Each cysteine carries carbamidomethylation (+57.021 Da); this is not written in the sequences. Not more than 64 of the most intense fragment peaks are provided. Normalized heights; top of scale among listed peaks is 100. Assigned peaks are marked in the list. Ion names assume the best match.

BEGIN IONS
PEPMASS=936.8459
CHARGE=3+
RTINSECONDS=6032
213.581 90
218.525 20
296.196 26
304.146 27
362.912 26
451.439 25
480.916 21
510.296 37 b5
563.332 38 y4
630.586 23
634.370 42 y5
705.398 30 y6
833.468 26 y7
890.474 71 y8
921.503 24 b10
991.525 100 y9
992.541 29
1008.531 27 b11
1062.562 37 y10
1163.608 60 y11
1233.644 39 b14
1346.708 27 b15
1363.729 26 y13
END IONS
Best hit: LEGPLPASGVSPGAIVTVTATGQAAGK(+56.03)FR
Conf.: 90%
Modifications: propionylation on K27
Observed mass: 2807.516 Da
Order taken from the database: L1-L5, P6-V10, P12-A14, T17-V18, G26-R29

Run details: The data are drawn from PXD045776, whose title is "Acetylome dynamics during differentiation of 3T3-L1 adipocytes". Sample source (organism): Mus musculus. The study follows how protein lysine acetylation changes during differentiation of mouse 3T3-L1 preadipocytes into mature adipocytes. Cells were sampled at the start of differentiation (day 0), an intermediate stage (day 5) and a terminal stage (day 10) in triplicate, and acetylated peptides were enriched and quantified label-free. Conditions of this sample: strain: 3T3-L1; material: differentiating adipocyte cells; extract: acetyl-lysine peptide immunoaffinity enrichment. The protease here was trypsin. Recorded on Q Exactive HF.